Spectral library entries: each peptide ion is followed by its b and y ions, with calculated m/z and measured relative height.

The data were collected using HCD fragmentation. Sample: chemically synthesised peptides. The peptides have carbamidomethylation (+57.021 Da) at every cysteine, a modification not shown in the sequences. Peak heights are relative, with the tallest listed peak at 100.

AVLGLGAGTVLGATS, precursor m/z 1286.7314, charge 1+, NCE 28
171.113	5	b2
207.098	2	y2
284.197	9	b3
335.156	5	y4
341.218	55	b4
448.240	32	y5
454.302	39	b5
511.324	48	b6
547.309	14	y6
582.361	84	b7
639.382	45	b8
648.356	7	y7
705.378	18	y8
740.430	100	b9
833.436	41	y10
839.499	86	b10
946.520	9	y11
952.583	48	b11
1003.542	18	y12
1009.604	25	b12
1080.641	27	b13
1116.626	14	y13
1181.689	11	b14

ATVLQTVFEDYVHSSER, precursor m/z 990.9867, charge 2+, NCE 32
173.092	9	b2
175.119	32	y1
272.160	29	b3
385.245	26	b4
391.194	10	y3
478.226	41	y4
614.351	11	b6
615.284	47	y5
877.416	46	y7
992.443	32	y8
1121.486	42	y9
1267.620	12	b11
1268.554	100	y10
1367.623	50	y11
1468.670	57	y12
1596.729	35	y13
1709.813	11	y14

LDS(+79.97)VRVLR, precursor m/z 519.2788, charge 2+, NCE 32
175.119	76	y1
229.118	9	b2
272.190	18	y4++
288.203	10	y2
321.724	100	y5++
387.271	22	y3
462.737	3	y7++
543.373	4	y4
642.441	2	y5
651.286	2	b5
750.355	2	b6
863.439	2	b7

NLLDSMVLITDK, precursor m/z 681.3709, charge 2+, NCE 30
147.113	6	y1
228.134	72	b2
262.140	7	y2
341.218	37	b3
363.187	32	y3
456.245	3	b4
476.271	24	y4
589.356	22	y5
674.318	2	b6
688.424	19	y6
773.386	3	b7
819.464	11	y7
906.496	32	y8
1021.523	90	y9
1134.608	100	y10

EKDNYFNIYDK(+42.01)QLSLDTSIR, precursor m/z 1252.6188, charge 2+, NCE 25
175.119	18	y1
373.172	15	b3
476.283	100	y4
591.310	54	y5
650.278	19	b5
704.394	16	y6
791.426	82	y7
797.346	25	b6
904.510	56	y8
1024.473	64	b8
1032.568	27	y9
1187.537	17	b9
1202.674	68	y10
1302.564	28	b10
1317.701	63	y11
1480.764	90	y12
1593.848	18	y13
1707.891	22	y14
1713.812	19	b13

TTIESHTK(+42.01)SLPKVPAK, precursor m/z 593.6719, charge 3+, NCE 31
147.113	12	y1
203.103	30	b2
218.150	3	y2
315.203	69	y3
320.213	7	y6++
385.688	3	b7++
414.271	7	y4
445.229	1	b4
542.366	2	y5
555.848	7	y10++
624.377	15	y11++
639.419	29	y6
667.893	27	y12++
732.414	58	y13++
732.906	27	b13++
752.503	4	y7
770.368	8	b7
788.956	100	y14++
839.480	18	y15++
940.473	1	b8
1009.640	4	y9
1027.505	5	b9
1110.688	6	y10
1140.589	4	b10

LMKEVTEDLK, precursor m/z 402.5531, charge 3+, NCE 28
147.113	38	y1
245.132	6	b2
251.638	2	b4++
260.197	100	y2
303.161	6	y5++
351.696	2	b6++
373.227	3	b3
375.224	22	y3
481.264	44	y8++
502.269	17	b4
504.266	35	y4
530.273	1	b9++
546.784	56	y9++
601.338	9	b5
605.314	55	y5
704.383	24	y6
833.425	73	y7
946.455	4	b8
961.520	9	y8

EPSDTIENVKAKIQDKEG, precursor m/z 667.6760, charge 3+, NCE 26
205.082	7	y2
227.103	2	b2
333.177	13	y3
444.743	8	y8++
448.204	10	y4
508.790	24	y9++
558.325	7	y10++
576.262	10	y5
615.346	24	y11++
679.867	100	y12++
689.346	12	y6
736.409	92	y13++
786.933	80	y14++
817.441	7	y7
844.447	36	y15++
887.963	67	y16++
888.479	67	y8
1016.573	8	y9

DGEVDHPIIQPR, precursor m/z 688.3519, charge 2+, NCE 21
175.119	1	y1
272.172	17	y2
302.098	17	b3
362.229	1	y6++
400.230	20	y3
401.167	5	b4
430.759	43	y7++
488.272	16	y8++
513.314	7	y4
516.194	8	b5
537.806	26	y9++
602.328	6	y10++
626.398	3	y5
630.838	100	y11++
653.253	61	b6
723.451	96	y6
750.305	2	b7
860.510	14	y7
863.389	4	b8
975.537	11	y8
976.473	11	b9
1074.605	2	y9
1104.532	10	b10